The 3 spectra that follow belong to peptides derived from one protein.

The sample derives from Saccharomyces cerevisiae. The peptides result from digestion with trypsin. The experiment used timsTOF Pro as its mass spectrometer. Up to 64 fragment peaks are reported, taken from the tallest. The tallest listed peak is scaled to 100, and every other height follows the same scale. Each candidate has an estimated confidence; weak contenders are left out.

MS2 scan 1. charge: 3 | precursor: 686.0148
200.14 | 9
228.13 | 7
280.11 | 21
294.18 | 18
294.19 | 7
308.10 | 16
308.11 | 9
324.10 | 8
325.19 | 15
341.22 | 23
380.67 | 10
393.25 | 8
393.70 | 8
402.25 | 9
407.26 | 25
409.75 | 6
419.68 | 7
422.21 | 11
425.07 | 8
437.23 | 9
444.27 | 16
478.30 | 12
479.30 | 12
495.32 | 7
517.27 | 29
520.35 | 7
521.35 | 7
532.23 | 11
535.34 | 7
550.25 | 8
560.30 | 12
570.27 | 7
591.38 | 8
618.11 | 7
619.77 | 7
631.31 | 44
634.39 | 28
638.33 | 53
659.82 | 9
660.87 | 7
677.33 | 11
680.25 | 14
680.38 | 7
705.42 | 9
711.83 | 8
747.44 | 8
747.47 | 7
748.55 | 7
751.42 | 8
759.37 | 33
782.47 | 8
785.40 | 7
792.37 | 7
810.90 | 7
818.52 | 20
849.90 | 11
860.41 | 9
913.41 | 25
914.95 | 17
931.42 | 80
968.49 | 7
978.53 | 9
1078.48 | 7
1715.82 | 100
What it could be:
1) NILPPVLAC(+57.02)FGDQNDQVR (prob. 0.99)
Ion assignments:
200.14 | 9 "a2"
228.13 | 7 "?"
280.11 | 21 "?"
294.18 | 18 "PPV internal"
294.19 | 7 "?"
308.10 | 16 "?"
308.11 | 9 "?"
324.10 | 8 "?"
325.19 | 15 "?"
341.22 | 23 "b3"
380.67 | 10 "?"
393.25 | 8 "?"
393.70 | 8 "?"
402.25 | 9 "y3"
407.26 | 25 "LPPV internal"
409.75 | 6 "?"
419.68 | 7 "?"
422.21 | 11 "?"
425.07 | 8 "?"
437.23 | 9 "?"
444.27 | 16 "?"
478.30 | 12 "?"
479.30 | 12 "?"
495.32 | 7 "?"
517.27 | 29 "y4"
520.35 | 7 "?"
521.35 | 7 "?"
532.23 | 11 "?"
535.34 | 7 "?"
550.25 | 8 "?"
560.30 | 12 "?"
570.27 | 7 "?"
591.38 | 8 "?"
618.11 | 7 "?"
619.77 | 7 "y10 2+"
631.31 | 44 "y5"
634.39 | 28 "b6"
638.33 | 53 "PPVLAC(+57.02) internal"
659.82 | 9 "?"
660.87 | 7 "?"
677.33 | 11 "?"
680.25 | 14 "?"
680.38 | 7 "?"
705.42 | 9 "?"
711.83 | 8 "y12 2+"
747.44 | 8 "?"
747.47 | 7 "b7"
748.55 | 7 "?"
751.42 | 8 "?"
759.37 | 33 "y6"
782.47 | 8 "?"
785.40 | 7 "?"
792.37 | 7 "?"
810.90 | 7 "?"
818.52 | 20 "b8"
849.90 | 11 "y15-NH3 2+"
860.41 | 9 "?"
913.41 | 25 "y8-H2O"
914.95 | 17 "y16 2+"
931.42 | 80 "y8"
968.49 | 7 "?"
978.53 | 9 "b9"
1078.48 | 7 "y9"
1715.82 | 100 "y15"

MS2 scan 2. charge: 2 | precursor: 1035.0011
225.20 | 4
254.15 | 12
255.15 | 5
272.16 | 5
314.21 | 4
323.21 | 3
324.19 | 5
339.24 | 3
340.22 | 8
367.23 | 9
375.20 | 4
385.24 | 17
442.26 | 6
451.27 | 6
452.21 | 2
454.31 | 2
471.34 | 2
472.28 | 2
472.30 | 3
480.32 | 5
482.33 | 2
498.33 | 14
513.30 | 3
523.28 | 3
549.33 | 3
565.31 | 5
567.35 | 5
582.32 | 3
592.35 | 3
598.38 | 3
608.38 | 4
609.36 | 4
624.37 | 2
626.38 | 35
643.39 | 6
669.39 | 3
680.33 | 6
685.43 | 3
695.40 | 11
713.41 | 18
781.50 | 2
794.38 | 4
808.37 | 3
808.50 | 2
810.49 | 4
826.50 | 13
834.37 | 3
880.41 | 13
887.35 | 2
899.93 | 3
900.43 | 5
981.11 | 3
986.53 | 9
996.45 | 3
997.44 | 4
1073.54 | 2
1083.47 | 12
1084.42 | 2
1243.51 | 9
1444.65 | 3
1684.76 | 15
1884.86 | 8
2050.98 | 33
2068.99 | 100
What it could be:
1) ALSLLQSLC(+57.02)SDSNDNYLR (prob. 0.99)
Ion assignments:
225.20 | 4 "?"
254.15 | 12 "b3-H2O"
255.15 | 5 "?"
272.16 | 5 "b3"
314.21 | 4 "LSL internal"
323.21 | 3 "?"
324.19 | 5 "?"
339.24 | 3 "?"
340.22 | 8 "?"
367.23 | 9 "b4-H2O"
375.20 | 4 "?"
385.24 | 17 "b4"
442.26 | 6 "?"
451.27 | 6 "y3"
452.21 | 2 "?"
454.31 | 2 "?"
471.34 | 2 "?"
472.28 | 2 "?"
472.30 | 3 "?"
480.32 | 5 "b5-H2O"
482.33 | 2 "?"
498.33 | 14 "b5"
513.30 | 3 "?"
523.28 | 3 "?"
549.33 | 3 "?"
565.31 | 5 "y4"
567.35 | 5 "?"
582.32 | 3 "?"
592.35 | 3 "?"
598.38 | 3 "?"
608.38 | 4 "b6-H2O"
609.36 | 4 "b6-NH3"
624.37 | 2 "?"
626.38 | 35 "b6"
643.39 | 6 "?"
669.39 | 3 "?"
680.33 | 6 "y5"
685.43 | 3 "?"
695.40 | 11 "b7-H2O"
713.41 | 18 "b7"
781.50 | 2 "?"
794.38 | 4 "y6"
808.37 | 3 "?"
808.50 | 2 "b8-H2O"
810.49 | 4 "?"
826.50 | 13 "b8"
834.37 | 3 "y14-NH3 2+"
880.41 | 13 "?"
887.35 | 2 "?"
899.93 | 3 "?"
900.43 | 5 "?"
981.11 | 3 "?"
986.53 | 9 "b9"
996.45 | 3 "y8"
997.44 | 4 "y8 isotope"
1073.54 | 2 "?"
1083.47 | 12 "y9"
1084.42 | 2 "?"
1243.51 | 9 "y10"
1444.65 | 3 "?"
1684.76 | 15 "y14"
1884.86 | 8 "y16"
2050.98 | 33 "?"
2068.99 | 100 "prec"

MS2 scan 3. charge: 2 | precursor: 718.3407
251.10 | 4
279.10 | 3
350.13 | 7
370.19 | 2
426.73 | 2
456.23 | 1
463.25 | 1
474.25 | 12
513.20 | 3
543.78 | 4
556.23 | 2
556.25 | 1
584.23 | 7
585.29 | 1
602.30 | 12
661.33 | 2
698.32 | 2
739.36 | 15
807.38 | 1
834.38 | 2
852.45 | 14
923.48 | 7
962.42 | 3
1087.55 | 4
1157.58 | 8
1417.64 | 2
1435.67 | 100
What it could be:
1) DYAYALHQPMAR (prob. 0.99)
Ion assignments:
251.10 | 4 "a2"
279.10 | 3 "b2"
350.13 | 7 "b3"
370.19 | 2 "y6 2+"
426.73 | 2 "y7 2+"
456.23 | 1 "?"
463.25 | 1 "?"
474.25 | 12 "y4"
513.20 | 3 "b4"
543.78 | 4 "y9 2+"
556.23 | 2 "?"
556.25 | 1 "?"
584.23 | 7 "b5"
585.29 | 1 "?"
602.30 | 12 "y5"
661.33 | 2 "?"
698.32 | 2 "?"
739.36 | 15 "y6"
807.38 | 1 "?"
834.38 | 2 "b7"
852.45 | 14 "y7"
923.48 | 7 "y8"
962.42 | 3 "?"
1087.55 | 4 "?"
1157.58 | 8 "y10"
1417.64 | 2 "?"
1435.67 | 100 "prec"

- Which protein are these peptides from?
  Vacuole morphology and inheritance protein 14 (VAC14, Q06708).

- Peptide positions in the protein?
  DYAYALHQPMAR (50-61), NILPPVLACFGDQNDQVR (86-103), ALSLLQSLCSDSNDNYLR (541-558).

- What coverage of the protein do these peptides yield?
  The peptides cover 48 of the 880 residues, i.e. 5%.